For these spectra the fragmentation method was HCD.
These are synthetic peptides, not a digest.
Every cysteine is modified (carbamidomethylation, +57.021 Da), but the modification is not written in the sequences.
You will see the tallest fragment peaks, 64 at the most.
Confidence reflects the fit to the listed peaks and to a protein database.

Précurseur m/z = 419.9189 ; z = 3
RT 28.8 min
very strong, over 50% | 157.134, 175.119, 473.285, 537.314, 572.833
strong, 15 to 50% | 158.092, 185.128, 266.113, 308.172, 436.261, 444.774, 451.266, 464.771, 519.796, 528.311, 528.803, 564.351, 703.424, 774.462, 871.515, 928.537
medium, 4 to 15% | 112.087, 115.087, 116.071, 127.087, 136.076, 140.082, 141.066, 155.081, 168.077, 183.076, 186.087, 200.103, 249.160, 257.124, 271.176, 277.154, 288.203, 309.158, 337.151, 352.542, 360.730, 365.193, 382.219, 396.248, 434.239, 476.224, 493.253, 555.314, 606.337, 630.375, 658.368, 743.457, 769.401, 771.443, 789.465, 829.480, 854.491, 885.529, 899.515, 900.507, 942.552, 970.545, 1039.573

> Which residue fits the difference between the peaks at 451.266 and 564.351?
A gap of 113.085 fits leucine or isoleucine (L/I), residue mass 113.084.

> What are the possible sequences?
LAQGPARIYLR
Match confidence: very strong

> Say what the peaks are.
{"175.12": "y1+", "288.20": "y2+", "451.27": "y3+", "564.35": "y4+", "360.73": "y5++", "396.25": "y6++", "444.77": "y7++", "473.29": "y8++", "537.31": "y9++", "572.83": "y10++", "185.13": "b2+", "970.55": "b9+", "158.09": "y1-NH3+", "271.18": "y2-NH3+", "434.24": "y3-NH3+", "703.42": "y5-NH3+", "774.46": "y6-NH3+", "871.52": "y7-NH3+", "436.26": "y7-NH3++", "928.54": "y8-NH3+", "464.77": "y8-NH3++", "528.80": "y9-NH3++", "157.13": "a2+", "942.55": "a9+", "127.09": "GP-CO internal", "155.08": "GP internal", "186.09": "QG internal", "200.10": "AQ internal", "249.16": "IY-CO internal", "257.12": "AQG internal", "277.15": "IY internal", "382.22": "GPAR internal", "112.09": "immonium R-NH3", "136.08": "immonium Y"}

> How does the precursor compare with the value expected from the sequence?
Theoretical m/z = 419.9191, thus error = -0.4 ppm.